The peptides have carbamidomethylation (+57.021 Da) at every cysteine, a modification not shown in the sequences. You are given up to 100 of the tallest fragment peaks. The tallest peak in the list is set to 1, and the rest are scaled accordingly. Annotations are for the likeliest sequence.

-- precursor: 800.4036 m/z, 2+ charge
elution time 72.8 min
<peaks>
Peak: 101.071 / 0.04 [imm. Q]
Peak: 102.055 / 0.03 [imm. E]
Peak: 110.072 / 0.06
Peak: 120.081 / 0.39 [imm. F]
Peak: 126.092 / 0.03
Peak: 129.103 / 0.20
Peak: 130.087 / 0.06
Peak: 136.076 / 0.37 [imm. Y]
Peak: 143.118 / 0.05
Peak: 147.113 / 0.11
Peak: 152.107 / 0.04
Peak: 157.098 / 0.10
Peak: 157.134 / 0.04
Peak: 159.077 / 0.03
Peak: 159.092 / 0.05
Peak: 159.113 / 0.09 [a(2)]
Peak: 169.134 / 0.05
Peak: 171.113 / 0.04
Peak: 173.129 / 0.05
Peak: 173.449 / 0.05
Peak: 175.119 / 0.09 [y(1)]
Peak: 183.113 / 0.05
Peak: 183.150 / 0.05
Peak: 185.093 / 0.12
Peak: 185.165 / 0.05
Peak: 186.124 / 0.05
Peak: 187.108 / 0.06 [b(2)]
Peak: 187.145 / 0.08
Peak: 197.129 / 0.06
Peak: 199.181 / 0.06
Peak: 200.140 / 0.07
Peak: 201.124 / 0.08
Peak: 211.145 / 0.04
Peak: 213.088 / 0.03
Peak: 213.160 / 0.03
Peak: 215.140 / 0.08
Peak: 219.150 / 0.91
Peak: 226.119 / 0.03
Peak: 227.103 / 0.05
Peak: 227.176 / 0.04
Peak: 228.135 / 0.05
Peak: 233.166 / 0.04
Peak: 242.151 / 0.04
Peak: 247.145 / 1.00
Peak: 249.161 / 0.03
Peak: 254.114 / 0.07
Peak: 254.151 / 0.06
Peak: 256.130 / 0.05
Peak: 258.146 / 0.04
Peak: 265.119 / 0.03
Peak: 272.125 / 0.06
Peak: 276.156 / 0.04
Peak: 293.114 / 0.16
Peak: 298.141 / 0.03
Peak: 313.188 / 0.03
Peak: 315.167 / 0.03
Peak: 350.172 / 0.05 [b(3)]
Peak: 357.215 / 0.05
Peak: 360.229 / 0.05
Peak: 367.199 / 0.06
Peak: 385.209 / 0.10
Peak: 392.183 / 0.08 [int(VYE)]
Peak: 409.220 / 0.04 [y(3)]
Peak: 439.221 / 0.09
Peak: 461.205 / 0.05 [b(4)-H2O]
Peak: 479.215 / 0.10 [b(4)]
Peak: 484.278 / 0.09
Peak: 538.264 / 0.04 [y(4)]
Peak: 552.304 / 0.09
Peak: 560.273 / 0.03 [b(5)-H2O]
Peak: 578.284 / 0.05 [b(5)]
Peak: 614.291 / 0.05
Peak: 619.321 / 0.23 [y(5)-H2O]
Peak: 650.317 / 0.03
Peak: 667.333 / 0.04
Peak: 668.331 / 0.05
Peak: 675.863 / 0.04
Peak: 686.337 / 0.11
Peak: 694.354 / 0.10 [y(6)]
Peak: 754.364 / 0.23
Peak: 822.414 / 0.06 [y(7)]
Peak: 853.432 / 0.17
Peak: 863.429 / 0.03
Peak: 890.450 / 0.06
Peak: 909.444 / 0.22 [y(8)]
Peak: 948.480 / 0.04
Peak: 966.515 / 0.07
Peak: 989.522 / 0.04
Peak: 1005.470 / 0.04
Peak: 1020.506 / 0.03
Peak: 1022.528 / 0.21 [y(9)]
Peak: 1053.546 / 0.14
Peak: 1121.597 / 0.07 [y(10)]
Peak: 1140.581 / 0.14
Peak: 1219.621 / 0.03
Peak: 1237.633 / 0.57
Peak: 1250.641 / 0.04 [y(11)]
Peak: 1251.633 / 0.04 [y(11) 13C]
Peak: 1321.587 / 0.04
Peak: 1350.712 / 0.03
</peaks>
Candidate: SVYEVISQGVESFR - very high
Share of listed intensity explained: 26% | Bonds covered: 10 of 13 | Residues the ladder does not order: S1-V2, G9-V10, S12-F13

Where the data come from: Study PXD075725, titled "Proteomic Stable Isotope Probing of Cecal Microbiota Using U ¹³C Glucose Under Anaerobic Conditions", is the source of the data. Conditions of this sample: organism: mouse cecal microbiota; treatment: 100% U-13C glucose labelling; medium: deoxygenated M9 medium with 0.3 g/L sodium thioglycolate; setting: anaerobic incubation. Cleaved with trypsin. Instrument: Orbitrap Fusion Lumos (fragmentation by HCD).